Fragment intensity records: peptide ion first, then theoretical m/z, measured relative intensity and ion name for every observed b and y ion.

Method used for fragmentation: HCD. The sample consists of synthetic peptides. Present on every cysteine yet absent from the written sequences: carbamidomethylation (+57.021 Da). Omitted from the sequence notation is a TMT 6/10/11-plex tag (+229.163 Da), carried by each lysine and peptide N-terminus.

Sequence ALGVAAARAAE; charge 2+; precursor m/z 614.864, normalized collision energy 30
148.060		21 y(1)
219.098		21 y(2)
301.207		99 b(1)
414.291		73 b(2)
470.301		100 b(8) 2+
471.313		40 b(3)
505.819		15 b(9) 2+
541.338		79 b(10) 2+
570.381		53 b(4)
588.310		20 y(6)
641.418		41 b(5)
659.347		37 y(7)
712.456		32 b(6)
758.416		13 y(8)
783.493		18 b(7)
815.437		73 y(9)
928.521		53 y(10)

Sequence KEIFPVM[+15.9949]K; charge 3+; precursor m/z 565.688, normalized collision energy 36
294.218		5 b(1) 2+
311.693		3 y(3) 2+
358.739		94 b(2) 2+
360.220		13 y(4) 2+
376.276		16 y(1)
415.281		83 b(3) 2+
433.754		4 y(5) 2+
488.815		100 b(4) 2+
523.311		13 y(2)
537.342		18 b(5) 2+
586.876		19 b(6) 2+
622.380		6 y(3)
660.393		2 b(7) 2+
716.471		13 b(2)
719.432		23 y(4)
829.555		18 b(3)
866.501		6 y(5)
976.623		24 b(4)
979.585		2 y(6)
1108.627		1 y(7)
1172.744		4 b(6)
1319.780		3 b(7)

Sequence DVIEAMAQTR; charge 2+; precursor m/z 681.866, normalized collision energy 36
175.119		59 y(1)
276.167		10 y(2)
345.197		100 b(1)
404.225		5 y(3)
444.266		46 b(2)
475.262		8 y(4)
557.350		24 b(3)
606.303		6 y(5)
677.340		29 y(6)
686.392		38 b(4)
757.429		43 b(5)
806.383		13 y(7)
888.470		17 b(6)
919.467		15 y(8)
959.507		12 b(7)
1018.535		18 y(9)
1087.566		4 b(8)
1188.613		3 b(9)

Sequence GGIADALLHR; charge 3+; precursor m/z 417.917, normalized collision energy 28
156.593		5 y(2) 2+
175.119		25 y(1)
213.135		13 y(3) 2+
269.677		17 y(4) 2+
305.195		16 y(5) 2+
312.178		43 y(2)
344.213		17 b(2)
362.709		7 y(6) 2+
398.227		5 y(7) 2+
425.262		100 y(3)
457.297		66 b(3)
528.334		29 b(4)
538.346		44 y(4)
609.383		23 y(5)
643.361		89 b(5)
714.398		59 b(6)
724.410		21 y(6)
795.447		4 y(7)
827.482		15 b(7)
940.567		2 b(8)

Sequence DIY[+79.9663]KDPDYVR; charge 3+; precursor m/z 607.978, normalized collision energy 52
175.119		100 y(1)
274.187		10 y(2)
345.197		92 b(1)
437.251		82 y(3)
458.281		31 b(2)
529.788		2 b(4) 2+
552.278		4 y(4)
587.302		8 b(5) 2+
649.330		58 y(5)
693.341		2 b(7) 2+
701.311		6 b(3)

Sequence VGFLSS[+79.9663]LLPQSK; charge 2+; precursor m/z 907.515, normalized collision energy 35
329.239		22 b(1)
376.276		21 y(1)
386.260		8 b(2)
463.308		16 y(2)
533.328		24 b(3)
591.366		4 y(3)
646.413		28 b(4)
688.419		100 y(4)
733.445		10 b(5)
801.503		18 y(5)
914.587		10 y(6)
1126.611		11 b(8)